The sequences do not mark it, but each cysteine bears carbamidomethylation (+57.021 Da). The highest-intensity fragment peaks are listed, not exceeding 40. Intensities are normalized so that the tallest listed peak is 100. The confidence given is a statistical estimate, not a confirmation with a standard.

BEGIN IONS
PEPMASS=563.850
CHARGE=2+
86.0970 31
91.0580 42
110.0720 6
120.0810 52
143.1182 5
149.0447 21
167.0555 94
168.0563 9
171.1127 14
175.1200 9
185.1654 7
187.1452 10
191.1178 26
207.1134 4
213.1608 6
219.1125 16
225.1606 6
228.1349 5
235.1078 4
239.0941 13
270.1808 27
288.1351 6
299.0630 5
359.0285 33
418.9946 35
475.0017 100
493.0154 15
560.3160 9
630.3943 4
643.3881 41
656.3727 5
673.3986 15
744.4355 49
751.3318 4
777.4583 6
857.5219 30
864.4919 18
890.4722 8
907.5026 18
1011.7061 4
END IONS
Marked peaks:
ion	m/z
imm L/I	86.0970
a2	143.1182
b2	171.1127
y1	175.1200
b3	270.1808
y7	643.3881
y8	744.4355
y9	857.5219
Best match: GLVLTGGGALLR (90%)
Formula: C50H91N15O14
Cleavages seen: 5 of 11
Protein: Cell shape-determining protein MreB (mreB, A0A071KWP5)
Position in protein: 288-299
Order not fixed by the main ion series: G1-L2, G6-L11

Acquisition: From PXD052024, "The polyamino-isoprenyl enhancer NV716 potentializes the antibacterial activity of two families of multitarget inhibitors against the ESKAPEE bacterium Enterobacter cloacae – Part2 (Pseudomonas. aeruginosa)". The sample comes from Pseudomonas aeruginosa BWHPSA046. Sample conditions: strain: PAO1; material: total cell lysate; extract: streptavidin enrichment of desthiobiotin-clicked proteins. Proteins were proteolysed with trypsin. The mass spectrometer was Q Exactive Plus. The software merged each recognised isotope cluster into one peak at charge 1.